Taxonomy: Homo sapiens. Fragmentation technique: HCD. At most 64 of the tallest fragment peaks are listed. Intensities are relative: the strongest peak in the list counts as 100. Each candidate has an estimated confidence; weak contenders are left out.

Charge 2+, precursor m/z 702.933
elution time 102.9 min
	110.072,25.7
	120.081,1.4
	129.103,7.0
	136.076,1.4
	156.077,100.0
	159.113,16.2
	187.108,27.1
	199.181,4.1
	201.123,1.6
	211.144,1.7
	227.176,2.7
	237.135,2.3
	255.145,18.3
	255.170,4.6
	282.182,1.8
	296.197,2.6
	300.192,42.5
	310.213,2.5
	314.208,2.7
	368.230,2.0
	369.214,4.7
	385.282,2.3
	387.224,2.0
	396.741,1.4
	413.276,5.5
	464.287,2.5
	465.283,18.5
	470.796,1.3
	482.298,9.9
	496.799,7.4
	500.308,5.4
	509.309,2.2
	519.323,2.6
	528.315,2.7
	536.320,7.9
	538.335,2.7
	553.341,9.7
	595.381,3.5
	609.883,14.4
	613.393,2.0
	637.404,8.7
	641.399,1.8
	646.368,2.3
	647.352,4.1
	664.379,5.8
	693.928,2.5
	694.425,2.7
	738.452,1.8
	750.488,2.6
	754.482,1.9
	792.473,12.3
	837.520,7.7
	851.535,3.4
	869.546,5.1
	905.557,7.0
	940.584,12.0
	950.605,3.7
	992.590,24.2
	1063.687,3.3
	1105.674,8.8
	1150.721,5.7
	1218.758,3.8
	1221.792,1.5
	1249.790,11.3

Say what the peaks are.
156.077: y_1, 300.192: b_3, 187.108: b_2, 110.072: imm. H, 992.590: y_9, 465.283: y_4, 255.145: y_2, 159.113: a_2, 609.883: y_11^2+, 792.473: y_7, 940.584: b_9, 1249.790: b_12, 482.298: b_5-H2O, 553.341: y_10^2+, 1105.674: y_10, 536.320: y_5, 496.799: y_9^2+, 905.557: y_8, 664.379: y_6, 1150.721: b_11, 413.276: b_4, 500.308: b_5, 869.546: b_8, 647.352: y_6-NH3, 199.181: int(LI-CO), 1218.758: y_11, 595.381: b_6-H2O, 851.535: b_8-H2O, 694.425: prec-NH3^2+, 227.176: int(LI), 314.208: int(LIS), 519.323: b_10^2+, 296.197: int(LIS-H2O), 693.928: prec-H2O^2+, 310.213: int(PLV), 385.282: a_4, 237.135: y_2-H2O, 368.230: y_3, 613.393: b_6, 282.182: b_3-H2O, 211.144: int(PL), 201.123: int(IS), 1221.792: a_12, 396.741: y_7^2+, 470.796: b_9^2+

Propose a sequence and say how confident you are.
SVLISLKQAPLVH - firm, 99%

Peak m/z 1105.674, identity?
That's y_10 at m/z 1105.674, in other words the last 10 residues (ISLKQAPLVH), charge 1+.

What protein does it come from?
Clathrin light chain A (CLTA, P09496), residues 236 to 248.

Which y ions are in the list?
y1, y2, y3, y4, y5, y6, y7, y8, y9, y10 and y11.

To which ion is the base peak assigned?
m/z 156.077 is labelled y_1, which refers to the last residue (H), charge 1+.